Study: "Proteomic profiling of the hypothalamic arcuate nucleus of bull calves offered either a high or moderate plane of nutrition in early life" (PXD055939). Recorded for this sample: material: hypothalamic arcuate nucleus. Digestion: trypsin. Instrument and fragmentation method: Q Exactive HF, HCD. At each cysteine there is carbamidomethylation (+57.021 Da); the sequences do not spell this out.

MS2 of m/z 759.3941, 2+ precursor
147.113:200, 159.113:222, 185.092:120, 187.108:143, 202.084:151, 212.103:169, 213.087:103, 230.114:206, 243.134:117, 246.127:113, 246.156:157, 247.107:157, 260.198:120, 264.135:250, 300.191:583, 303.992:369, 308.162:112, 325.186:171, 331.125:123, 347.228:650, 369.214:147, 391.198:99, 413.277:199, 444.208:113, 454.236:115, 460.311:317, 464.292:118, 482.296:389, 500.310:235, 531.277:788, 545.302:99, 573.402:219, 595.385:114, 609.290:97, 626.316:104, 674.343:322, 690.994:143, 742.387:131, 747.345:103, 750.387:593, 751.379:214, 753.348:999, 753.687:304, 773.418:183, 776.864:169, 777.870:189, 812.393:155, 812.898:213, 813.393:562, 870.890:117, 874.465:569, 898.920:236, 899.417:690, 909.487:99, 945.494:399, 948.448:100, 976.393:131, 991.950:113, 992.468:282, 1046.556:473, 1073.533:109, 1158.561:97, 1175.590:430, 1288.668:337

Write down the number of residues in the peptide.
It contains 14 residues.

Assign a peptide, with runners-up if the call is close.
QTIETATVEAVEAR
Estimated confidence: 99%

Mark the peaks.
[(212.103, "b2-H2O"), (213.087, "b2-NH3"), (230.114, "b2"), (246.156, "y2"), (325.186, "b3-H2O"), (454.236, "b4-H2O"), (545.302, "y5"), (626.316, "b6-H2O"), (674.343, "y6"), (750.387, "prec-H2O^2+"), (773.418, "y7"), (874.465, "y8"), (945.494, "y9"), (1046.556, "y10"), (1158.561, "y11-NH3"), (1175.590, "y11"), (1288.668, "y12")]

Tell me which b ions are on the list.
b2.